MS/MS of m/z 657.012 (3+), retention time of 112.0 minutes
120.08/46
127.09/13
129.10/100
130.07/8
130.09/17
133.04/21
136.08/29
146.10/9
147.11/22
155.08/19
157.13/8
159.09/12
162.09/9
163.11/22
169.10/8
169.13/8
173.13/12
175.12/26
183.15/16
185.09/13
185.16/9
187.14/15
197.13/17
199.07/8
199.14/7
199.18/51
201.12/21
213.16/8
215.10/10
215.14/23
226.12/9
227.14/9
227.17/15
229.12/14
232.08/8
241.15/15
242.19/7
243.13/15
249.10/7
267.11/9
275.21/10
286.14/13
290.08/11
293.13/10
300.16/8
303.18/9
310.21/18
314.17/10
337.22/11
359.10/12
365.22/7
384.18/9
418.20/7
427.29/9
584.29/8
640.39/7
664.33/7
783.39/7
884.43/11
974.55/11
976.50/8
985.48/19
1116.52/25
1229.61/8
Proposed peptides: {"IIEVVDAIMTTAQSH[+57.0215]QR": 0.75}
Fragment ions: y1 175.12 | a2 199.18 | b2 227.17 | y2 303.18 | y4 584.29 | y6 783.39 | y7 884.43 | y8 985.48 | y9 1116.52 | y10 1229.61

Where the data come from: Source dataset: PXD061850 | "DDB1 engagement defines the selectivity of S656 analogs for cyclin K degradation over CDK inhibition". Sampled organism(s): Homo sapiens. Conditions of this sample: strain: OCI-AML5; material: cells. Proteins were digested with trypsin. The spectra come from Q Exactive HF, and fragmentation was by HCD.